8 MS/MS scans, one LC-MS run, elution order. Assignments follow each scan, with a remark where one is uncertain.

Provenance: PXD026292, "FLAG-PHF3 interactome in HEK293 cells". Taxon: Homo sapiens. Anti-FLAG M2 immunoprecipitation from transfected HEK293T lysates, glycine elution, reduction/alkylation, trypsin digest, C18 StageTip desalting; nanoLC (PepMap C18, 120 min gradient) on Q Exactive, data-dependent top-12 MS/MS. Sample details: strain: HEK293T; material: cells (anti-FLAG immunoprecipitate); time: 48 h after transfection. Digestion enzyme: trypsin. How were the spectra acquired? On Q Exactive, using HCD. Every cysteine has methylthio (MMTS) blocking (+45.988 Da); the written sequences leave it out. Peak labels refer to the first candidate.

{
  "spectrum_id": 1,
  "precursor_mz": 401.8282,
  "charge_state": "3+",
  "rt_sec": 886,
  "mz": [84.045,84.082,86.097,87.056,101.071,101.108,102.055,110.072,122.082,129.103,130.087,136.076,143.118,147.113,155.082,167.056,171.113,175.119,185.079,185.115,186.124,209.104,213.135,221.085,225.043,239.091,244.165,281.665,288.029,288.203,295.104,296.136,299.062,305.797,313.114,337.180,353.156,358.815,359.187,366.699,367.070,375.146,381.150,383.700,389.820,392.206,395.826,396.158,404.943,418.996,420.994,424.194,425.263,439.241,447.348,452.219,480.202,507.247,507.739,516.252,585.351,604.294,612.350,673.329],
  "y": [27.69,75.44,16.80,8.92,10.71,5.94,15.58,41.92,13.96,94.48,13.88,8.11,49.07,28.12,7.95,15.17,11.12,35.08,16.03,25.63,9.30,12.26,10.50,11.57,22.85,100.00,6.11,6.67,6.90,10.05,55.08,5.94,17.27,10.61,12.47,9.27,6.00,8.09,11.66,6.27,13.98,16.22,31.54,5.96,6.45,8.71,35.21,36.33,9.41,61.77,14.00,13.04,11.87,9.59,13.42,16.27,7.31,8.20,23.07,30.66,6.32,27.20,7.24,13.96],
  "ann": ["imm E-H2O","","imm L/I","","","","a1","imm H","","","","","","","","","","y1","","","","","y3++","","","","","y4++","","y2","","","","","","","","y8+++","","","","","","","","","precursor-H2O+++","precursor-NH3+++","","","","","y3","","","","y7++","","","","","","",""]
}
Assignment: EDTEEHHLR + a calcium ion in place of two protons (+37.947 Da) (site open) (0.50); else another sequence or form (0.50)
Neutral mass: 1202.463 Da

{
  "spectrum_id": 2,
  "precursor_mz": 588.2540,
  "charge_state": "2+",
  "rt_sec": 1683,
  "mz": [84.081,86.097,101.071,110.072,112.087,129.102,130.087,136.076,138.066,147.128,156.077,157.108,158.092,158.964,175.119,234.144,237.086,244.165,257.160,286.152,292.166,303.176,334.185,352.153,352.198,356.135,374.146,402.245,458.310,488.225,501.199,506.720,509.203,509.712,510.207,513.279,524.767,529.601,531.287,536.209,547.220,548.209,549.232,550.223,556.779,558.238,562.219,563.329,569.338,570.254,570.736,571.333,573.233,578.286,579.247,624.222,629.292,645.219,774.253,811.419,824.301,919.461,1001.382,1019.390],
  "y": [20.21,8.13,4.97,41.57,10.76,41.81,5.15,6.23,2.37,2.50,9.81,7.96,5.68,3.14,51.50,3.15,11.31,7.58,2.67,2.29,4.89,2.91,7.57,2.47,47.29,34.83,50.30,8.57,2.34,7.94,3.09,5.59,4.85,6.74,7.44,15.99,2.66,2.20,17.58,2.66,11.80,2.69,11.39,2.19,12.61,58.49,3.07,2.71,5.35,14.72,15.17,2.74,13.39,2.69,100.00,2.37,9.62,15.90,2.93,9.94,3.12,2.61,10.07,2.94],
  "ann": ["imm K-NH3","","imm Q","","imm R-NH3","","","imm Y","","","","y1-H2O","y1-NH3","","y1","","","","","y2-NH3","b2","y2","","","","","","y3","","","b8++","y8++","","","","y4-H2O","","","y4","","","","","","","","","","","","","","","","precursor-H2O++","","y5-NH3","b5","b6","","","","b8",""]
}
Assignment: YKAEDEVQR plus a calcium ion in place of two protons (+37.947 Da), site not determined (0.90)
Neutral mass: 1174.493 Da

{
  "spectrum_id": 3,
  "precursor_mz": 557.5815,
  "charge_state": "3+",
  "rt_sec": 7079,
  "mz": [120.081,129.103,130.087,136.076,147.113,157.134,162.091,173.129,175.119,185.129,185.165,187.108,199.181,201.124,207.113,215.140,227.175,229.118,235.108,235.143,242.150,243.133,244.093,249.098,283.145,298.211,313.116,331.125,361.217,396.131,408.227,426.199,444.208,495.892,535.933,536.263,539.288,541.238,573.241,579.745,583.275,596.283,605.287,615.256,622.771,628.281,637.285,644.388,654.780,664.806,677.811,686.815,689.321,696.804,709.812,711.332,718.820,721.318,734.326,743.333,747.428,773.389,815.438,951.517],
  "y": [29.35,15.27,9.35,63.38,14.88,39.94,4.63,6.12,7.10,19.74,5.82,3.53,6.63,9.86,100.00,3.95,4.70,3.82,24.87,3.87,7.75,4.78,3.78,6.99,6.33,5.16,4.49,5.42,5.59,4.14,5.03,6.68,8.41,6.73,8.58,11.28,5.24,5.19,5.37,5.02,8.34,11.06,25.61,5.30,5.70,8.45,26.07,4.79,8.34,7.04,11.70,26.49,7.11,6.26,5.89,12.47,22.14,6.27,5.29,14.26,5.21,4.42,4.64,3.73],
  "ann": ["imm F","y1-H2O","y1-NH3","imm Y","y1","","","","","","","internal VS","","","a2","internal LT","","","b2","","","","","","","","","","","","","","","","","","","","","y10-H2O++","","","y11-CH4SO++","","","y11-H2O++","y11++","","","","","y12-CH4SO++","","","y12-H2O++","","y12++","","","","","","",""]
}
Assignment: SFYPEEVSSM(+15.99)VLTK, carrying a calcium ion in place of two protons (+37.947 Da) at an undetermined site (0.25); else another sequence or form (0.75)
Neutral mass: 1669.723 Da

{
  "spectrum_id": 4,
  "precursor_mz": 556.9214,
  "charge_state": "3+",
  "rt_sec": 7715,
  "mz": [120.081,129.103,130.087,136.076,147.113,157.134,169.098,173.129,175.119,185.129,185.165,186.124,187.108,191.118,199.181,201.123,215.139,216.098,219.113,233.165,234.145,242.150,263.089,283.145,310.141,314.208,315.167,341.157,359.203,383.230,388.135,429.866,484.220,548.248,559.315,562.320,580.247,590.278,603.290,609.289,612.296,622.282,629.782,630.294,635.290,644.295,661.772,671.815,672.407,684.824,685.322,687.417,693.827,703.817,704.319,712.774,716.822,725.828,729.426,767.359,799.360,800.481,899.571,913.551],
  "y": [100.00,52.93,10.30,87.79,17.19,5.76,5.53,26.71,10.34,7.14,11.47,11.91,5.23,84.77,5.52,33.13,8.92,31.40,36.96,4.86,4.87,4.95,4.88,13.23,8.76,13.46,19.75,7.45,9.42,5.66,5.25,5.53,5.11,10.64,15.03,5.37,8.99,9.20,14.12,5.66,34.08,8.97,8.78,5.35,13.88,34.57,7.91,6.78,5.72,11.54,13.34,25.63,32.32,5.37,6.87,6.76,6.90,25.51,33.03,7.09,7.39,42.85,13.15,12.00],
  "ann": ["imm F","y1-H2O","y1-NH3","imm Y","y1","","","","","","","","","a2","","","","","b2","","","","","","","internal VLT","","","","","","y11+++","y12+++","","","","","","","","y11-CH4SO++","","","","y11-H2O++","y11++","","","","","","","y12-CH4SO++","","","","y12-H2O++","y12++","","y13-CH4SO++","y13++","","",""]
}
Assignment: AFYPEEISSM(+15.99)VLTK and a calcium ion in place of two protons (+37.947 Da), position not fixed by the fragments (0.40); else another sequence or form (0.60)
Neutral mass: 1667.742 Da

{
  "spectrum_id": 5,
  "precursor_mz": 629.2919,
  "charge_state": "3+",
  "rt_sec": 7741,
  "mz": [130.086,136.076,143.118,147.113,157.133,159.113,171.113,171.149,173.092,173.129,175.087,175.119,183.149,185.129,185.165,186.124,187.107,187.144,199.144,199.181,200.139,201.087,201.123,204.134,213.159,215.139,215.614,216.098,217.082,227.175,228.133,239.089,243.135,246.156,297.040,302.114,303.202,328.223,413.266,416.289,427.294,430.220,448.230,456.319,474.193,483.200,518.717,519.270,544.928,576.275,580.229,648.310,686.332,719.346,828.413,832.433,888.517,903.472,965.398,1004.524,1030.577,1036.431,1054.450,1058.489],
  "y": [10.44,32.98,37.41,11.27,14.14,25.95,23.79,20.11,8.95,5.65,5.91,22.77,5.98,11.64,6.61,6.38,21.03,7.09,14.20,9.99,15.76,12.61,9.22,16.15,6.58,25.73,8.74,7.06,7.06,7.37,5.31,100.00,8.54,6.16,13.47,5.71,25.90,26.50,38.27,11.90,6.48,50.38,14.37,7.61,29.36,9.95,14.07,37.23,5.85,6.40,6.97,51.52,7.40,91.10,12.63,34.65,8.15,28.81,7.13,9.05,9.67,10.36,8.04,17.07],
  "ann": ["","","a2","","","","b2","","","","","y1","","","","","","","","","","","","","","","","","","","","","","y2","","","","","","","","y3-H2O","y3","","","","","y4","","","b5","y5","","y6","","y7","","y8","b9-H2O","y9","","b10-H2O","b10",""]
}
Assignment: AVCM(+15.99)LSNTTAIAEAW(+15.99)AR (0.90)
Modified residues: oxidation on M4 and oxidation on W15; Calculated monoisotopic mass: 1884.8532 Da; Precursor error: +0.3 ppm; Intensity explained: 38%; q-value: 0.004; Neutral mass: 1884.854 Da; Residues whose order the peaks leave open: A1-V2, C3-L5, S6-T8

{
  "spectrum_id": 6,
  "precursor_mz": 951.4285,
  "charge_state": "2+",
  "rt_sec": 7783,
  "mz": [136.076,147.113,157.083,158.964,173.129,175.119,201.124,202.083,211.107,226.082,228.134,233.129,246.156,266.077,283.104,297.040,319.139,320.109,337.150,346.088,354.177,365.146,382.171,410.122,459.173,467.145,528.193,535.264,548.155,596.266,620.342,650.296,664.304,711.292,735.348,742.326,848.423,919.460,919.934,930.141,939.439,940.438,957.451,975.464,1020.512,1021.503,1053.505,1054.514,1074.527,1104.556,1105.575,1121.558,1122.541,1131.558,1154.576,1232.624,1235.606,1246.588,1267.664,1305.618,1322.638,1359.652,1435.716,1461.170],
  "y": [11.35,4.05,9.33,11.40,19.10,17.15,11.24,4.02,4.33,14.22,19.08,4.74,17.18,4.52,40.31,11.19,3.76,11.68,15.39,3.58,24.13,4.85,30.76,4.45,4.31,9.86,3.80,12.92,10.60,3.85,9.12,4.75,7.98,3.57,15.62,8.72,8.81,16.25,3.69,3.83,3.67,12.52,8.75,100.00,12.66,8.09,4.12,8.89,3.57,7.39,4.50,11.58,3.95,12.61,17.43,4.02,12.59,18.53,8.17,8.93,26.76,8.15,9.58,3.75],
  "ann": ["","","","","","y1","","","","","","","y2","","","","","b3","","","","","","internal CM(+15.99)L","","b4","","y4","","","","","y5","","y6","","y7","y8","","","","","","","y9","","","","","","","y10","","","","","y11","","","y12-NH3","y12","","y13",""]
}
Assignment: AVCM(+15.99)LSNTTAIAEAW(+31.99)AR (0.90)
Modified residues: oxidation on M4 and dioxidation on W15; Calculated monoisotopic mass: 1900.8481 Da; Precursor error: -3.0 ppm; Intensity explained: 27%; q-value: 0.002; Neutral mass: 1900.842 Da; Residues whose order the peaks leave open: A1-C3, A14-W15

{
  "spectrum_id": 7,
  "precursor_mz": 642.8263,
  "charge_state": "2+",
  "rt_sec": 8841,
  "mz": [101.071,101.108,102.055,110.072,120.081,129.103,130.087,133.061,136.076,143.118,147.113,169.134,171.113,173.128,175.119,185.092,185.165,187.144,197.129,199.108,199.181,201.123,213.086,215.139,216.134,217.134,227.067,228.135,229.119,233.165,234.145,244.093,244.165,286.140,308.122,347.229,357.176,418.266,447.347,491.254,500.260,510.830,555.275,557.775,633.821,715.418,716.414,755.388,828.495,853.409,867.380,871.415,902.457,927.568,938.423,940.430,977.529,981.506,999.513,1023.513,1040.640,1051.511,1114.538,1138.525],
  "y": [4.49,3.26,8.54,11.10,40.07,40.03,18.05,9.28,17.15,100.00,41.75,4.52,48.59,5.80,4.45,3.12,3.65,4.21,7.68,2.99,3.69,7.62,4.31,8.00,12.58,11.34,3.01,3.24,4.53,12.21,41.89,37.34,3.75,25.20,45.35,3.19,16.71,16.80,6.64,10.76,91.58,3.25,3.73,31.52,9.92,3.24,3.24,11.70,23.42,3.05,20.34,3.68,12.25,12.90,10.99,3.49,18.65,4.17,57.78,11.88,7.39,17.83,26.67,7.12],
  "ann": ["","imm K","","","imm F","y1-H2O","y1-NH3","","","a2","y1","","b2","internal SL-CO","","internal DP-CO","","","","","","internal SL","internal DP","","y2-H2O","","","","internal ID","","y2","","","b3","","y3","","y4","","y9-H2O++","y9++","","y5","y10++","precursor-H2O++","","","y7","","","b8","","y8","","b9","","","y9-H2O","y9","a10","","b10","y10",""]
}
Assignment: GIDPFSLDALSK with a sodium ion in place of a proton (+21.982 Da) (unlocalised) (0.90)
From protein: T-complex protein 1 subunit zeta (CCT6A, P40227); Neutral mass: 1283.638 Da

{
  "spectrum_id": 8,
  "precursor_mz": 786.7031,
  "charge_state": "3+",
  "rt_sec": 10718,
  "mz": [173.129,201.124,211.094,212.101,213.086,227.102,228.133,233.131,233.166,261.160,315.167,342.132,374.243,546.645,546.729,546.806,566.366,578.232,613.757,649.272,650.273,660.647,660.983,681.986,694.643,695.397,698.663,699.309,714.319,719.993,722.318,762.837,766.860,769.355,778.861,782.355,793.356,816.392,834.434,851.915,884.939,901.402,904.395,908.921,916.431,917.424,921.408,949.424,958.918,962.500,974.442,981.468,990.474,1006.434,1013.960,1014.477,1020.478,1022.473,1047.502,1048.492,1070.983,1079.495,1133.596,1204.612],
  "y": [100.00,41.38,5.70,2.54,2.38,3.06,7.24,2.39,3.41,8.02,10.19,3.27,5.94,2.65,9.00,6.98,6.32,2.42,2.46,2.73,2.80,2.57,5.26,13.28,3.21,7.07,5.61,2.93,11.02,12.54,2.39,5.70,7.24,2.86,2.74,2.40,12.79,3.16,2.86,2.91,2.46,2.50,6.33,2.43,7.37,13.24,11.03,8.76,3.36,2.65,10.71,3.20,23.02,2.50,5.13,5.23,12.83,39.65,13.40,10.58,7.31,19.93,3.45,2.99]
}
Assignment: not identified
Neutral mass: 2357.087 Da